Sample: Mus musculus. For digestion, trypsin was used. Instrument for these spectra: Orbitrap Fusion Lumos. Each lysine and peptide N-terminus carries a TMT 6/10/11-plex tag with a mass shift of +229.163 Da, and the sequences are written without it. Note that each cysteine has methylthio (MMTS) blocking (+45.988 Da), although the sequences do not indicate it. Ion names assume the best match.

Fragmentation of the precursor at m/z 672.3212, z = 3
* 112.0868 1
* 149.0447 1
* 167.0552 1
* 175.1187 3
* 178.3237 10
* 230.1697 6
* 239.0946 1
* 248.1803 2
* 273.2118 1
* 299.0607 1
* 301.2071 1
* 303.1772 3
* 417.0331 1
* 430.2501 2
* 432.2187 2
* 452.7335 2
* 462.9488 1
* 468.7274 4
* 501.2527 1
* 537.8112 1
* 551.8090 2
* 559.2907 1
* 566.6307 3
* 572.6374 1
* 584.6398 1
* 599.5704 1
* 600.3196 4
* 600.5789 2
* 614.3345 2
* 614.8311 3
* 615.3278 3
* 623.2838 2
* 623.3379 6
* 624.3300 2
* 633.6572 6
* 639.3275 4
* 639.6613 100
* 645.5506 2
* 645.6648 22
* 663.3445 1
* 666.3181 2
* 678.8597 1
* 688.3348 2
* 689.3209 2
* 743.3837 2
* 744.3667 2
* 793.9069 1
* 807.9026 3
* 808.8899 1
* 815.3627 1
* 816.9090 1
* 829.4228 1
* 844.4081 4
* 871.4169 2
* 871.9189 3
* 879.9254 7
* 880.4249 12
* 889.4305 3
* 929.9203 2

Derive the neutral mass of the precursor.
The neutral mass is 2013.942 Da, from (m/z − 1.00728) × 3.

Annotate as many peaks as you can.
y1: 175.12
y3: 303.18
y4: 432.22
y6: 689.32
b1: 301.21
b2: 430.25
b3: 559.29
b4: 688.33
b6^2+: 551.81
y8-H3PO4: 815.36
y10-H3PO4^2+: 615.33
y12-H3PO4^2+: 744.37
y13-H3PO4^2+: 808.89
b8-H3PO4^2+: 614.83
b9-H3PO4^2+: 678.86
b10-H3PO4^2+: 743.38
b11-H3PO4^2+: 807.90
a1: 273.21
p-H3PO4^3+: 639.66
p-H2O^3+: 666.32
imm(R-NH3): 112.09
intact tag: 230.17

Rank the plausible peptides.
AEEEGKGS[+79.9663]QEEAGR
Estimated confidence: 99%

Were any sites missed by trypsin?
Number missed: 1, directly after K6.

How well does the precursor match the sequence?
Theoretical m/z 672.3210; mass error +0.4 ppm.

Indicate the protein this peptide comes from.
PAXIP1-associated glutamate-rich protein 1A (Pagr1a, Q99L02), residues 46 to 59; the same sequence is also encoded elsewhere (other genes: 1).

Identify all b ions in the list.
b1, b2, b3, b4 and b6.